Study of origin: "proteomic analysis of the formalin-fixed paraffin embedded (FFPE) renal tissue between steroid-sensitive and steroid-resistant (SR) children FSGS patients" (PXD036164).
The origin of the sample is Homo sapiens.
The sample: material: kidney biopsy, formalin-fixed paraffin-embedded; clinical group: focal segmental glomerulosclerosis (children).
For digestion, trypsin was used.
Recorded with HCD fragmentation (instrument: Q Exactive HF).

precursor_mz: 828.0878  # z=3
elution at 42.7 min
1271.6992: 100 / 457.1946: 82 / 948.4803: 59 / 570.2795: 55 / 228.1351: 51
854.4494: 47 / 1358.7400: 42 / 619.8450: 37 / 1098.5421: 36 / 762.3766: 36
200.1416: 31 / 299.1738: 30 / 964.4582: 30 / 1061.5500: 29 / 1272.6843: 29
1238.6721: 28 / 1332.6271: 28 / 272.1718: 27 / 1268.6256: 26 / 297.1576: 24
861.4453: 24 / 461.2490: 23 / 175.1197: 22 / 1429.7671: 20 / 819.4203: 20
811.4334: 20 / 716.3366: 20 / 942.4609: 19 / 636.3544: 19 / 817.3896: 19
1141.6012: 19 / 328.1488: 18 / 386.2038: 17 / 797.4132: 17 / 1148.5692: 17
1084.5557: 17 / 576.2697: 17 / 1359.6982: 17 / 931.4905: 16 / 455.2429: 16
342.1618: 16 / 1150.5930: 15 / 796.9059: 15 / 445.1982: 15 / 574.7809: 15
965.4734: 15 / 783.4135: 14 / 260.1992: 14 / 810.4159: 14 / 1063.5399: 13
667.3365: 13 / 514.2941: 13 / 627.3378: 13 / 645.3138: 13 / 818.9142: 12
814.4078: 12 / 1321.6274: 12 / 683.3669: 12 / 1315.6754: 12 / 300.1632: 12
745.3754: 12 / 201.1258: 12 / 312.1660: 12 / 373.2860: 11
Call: FH(+57.02)ILSQAPAQPSPDM(+15.99)FQLEPR
ID confidence: speculative
Competing matches: (+57.02)-FHILSQAPAQPSPDM(+15.99)FQLEPR (speculative)
Peak assignments (best match):
mz,ion
175.1197,y1
272.1718,y2
342.1618,b2
386.2038,y6-H2O++
455.2429,b3
514.2941,y4
574.7809,y9++
783.4135,b6
854.4494,b7
1150.5930,b10
1268.6256,y11-CH4SO
1332.6271,y11